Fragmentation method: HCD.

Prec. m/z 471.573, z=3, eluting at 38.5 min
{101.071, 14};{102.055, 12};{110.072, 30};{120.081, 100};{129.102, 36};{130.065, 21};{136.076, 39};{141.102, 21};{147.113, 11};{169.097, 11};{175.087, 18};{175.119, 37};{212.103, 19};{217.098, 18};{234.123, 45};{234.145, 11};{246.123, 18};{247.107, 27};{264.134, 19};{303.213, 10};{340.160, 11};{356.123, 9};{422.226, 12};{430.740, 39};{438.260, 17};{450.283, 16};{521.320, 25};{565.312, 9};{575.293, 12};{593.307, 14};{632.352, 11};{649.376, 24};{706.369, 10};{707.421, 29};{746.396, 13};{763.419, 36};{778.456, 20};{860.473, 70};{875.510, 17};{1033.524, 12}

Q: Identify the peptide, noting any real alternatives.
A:
  NFQYPNQAFKR, probability 99%

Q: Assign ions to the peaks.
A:
- 175.119: y1
- 303.213: y2
- 450.283: y3
- 521.320: y4
- 649.376: y5
- 763.419: y6
- 860.473: y7
- 430.740: y7 2+
- 632.352: y5-NH3
- 746.396: y6-NH3
- 422.226: y7-NH3 2+
- 234.123: a2
- 212.103: PN internal
- 340.160: PNQ internal
- 101.071: Q immonium
- 120.081: F immonium
- 136.076: Y immonium